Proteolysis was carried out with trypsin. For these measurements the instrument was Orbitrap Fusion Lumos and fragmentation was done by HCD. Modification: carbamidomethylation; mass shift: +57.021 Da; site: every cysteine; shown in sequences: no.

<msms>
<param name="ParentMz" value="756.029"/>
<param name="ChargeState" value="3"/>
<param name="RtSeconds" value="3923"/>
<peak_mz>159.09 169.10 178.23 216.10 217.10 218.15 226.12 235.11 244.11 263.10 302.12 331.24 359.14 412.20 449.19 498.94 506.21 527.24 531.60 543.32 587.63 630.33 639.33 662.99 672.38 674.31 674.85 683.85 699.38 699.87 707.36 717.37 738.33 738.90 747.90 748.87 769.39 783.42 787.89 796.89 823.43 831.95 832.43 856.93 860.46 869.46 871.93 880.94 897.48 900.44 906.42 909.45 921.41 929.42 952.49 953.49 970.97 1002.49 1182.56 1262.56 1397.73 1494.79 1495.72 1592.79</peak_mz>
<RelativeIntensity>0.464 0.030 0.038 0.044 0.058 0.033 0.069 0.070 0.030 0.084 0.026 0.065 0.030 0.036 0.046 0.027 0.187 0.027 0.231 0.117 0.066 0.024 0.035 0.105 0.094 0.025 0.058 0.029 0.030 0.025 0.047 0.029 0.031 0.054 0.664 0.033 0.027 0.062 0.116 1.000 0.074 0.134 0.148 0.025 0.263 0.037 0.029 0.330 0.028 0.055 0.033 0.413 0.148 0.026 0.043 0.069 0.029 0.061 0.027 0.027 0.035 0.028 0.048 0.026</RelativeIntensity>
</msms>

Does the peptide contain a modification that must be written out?
Yes. On the peptide: phosphorylation on S15.

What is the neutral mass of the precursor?
2265.065 Da, obtained as 3 × (m/z − 1.00728).

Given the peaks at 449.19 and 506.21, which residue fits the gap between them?
Observed 57.02, residue mass 57.02, matched to glycine (G).

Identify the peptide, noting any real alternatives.
FDWGPAPPTTFKPNS[Phospho]PDLAK (prob. 99%)

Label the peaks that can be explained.
- 218.15: y2
- 331.24: y3
- 543.32: y5
- 921.41: y8
- 1495.72: y13
- 1592.79: y14
- 796.89: y14 2+
- 880.94: y16 2+
- 909.45: y17 2+
- 1002.49: y18 2+
- 263.10: b2
- 449.19: b3
- 506.21: b4
- 823.43: y8-H3PO4
- 699.38: y13-H3PO4 2+
- 1494.79: y14-H3PO4
- 747.90: y14-H3PO4 2+
- 787.89: y14-H2O 2+
- 783.42: y15-H3PO4 2+
- 831.95: y16-H3PO4 2+
- 871.93: y16-H2O 2+
- 860.46: y17-H3PO4 2+
- 900.44: y17-H2O 2+
- 953.49: y18-H3PO4 2+
- 235.11: a2
- 169.10: int PA
- 226.12: int GPA
- 244.11: int WG
- 302.12: int DW
- 359.14: int DWG
- 412.20: int WGPA
- 672.38: int PPTTFK
- 159.09: immonium W

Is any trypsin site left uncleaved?
Zero missed sites.